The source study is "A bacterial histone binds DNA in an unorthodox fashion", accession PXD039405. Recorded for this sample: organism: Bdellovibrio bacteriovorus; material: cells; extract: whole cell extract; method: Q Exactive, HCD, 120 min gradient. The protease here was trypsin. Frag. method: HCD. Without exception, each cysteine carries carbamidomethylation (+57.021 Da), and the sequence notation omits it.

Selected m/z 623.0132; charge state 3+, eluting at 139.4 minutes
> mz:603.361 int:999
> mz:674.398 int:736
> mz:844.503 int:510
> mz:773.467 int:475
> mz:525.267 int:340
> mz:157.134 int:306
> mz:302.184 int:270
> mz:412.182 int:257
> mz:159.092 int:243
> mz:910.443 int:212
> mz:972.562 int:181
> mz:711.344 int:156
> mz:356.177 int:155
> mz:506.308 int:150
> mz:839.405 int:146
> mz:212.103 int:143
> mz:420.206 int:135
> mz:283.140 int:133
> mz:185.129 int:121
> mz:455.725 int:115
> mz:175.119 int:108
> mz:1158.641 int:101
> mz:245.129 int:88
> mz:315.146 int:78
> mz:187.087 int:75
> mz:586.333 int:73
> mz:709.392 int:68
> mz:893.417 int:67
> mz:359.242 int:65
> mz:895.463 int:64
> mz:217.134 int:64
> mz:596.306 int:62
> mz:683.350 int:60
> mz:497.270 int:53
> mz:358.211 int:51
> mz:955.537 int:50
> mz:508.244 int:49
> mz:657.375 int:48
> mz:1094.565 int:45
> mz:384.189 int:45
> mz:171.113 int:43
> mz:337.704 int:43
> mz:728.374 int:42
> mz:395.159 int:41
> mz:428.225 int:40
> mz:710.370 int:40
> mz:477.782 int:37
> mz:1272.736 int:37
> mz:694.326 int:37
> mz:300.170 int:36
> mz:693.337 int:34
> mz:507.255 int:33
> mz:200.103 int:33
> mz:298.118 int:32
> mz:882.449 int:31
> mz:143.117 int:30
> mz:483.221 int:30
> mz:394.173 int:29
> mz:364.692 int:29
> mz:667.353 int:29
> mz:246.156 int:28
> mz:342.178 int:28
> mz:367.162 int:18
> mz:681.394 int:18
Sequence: ALPNAELWQAVAPFLAR
Confidence in the match: highly likely
Competing matches: ALPNEALWQAVAPFLAR (less likely)
The order of two neighbouring residues is in doubt.
Theoretical neutral mass: 1866.0152 Da | Error: +1.4 ppm | Explained intensity: 79% | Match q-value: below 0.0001 | Source protein: Glutamate--tRNA ligase (gltX, Q6MKR6) | Position in protein: 336-352 | Organism: Bdellovibrio bacteriovorus | Precursor neutral mass: 1866.018 Da | Order taken from the database: A1-L2, P3-E6
Annotation under the best match:
m/z 143.12: internal AV-CO
m/z 157.13: a2+
m/z 159.09: imm W
m/z 171.11: internal AV
m/z 175.12: y1+
m/z 185.13: b2+
m/z 200.10: internal QA
m/z 212.10: internal PN
m/z 217.13: internal PF-CO
m/z 245.13: internal PF
m/z 246.16: y2+
m/z 283.14: internal PNA
m/z 300.17: internal LW
m/z 302.18: y5++
m/z 315.15: internal WQ
m/z 337.70: y6++
m/z 358.21: internal PFL
m/z 359.24: y3+
m/z 412.18: internal PNAE
m/z 506.31: y4+
m/z 525.27: internal PNAEL
m/z 586.33: y5-NH3+
m/z 596.31: b6+
m/z 603.36: y5+
m/z 657.38: y6-NH3+
m/z 674.40: y6+
m/z 681.39: a7+
m/z 709.39: b7+
m/z 711.34: internal PNAELW
m/z 773.47: y7+
m/z 844.50: y8+
m/z 895.46: b8+
m/z 955.54: y9-NH3+
m/z 972.56: y9+
m/z 1094.57: b10+
m/z 1158.64: y10+